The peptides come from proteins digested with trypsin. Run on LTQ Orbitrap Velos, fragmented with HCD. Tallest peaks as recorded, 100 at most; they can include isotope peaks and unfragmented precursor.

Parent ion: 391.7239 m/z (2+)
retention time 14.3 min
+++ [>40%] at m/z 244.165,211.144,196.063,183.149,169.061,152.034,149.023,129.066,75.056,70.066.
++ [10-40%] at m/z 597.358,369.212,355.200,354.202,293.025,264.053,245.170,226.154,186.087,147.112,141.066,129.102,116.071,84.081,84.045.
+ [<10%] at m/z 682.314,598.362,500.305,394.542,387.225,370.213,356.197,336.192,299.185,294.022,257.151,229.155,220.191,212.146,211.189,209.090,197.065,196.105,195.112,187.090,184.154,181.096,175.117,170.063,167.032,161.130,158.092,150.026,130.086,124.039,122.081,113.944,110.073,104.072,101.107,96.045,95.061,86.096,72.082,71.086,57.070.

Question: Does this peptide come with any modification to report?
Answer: The answer is yes: methylation on E5.

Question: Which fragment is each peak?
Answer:
- 147.112: y1
- 244.165: y2
- 387.225: y3
- 500.305: y4
- 597.358: y5
- 299.185: y5(2+)
- 186.087: b2
- 129.102: y1-H2O
- 130.086: y1-NH3
- 226.154: y2-H2O
- 369.212: y3-H2O
- 354.202: y6-H2O(2+)
- 169.061: b2-NH3
- 158.092: a2
- 70.066: immonium P
- 84.045: immonium Q-NH3
- 84.081: immonium K-NH3
- 86.096: immonium L/I
- 101.107: immonium K
- 170.063: b2-NH3 iso1
- 187.090: b2 iso1
- 245.170: y2 iso1
- 370.213: y3-H2O iso1
- 598.362: y5 iso1

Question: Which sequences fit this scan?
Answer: GQPLE[Methyl]PK [strong]

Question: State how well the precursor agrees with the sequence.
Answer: The calculated value is m/z 391.7240, and the resulting error is -0.2 ppm.

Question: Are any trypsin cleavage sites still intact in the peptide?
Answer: No site was missed.

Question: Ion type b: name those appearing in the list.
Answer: b2.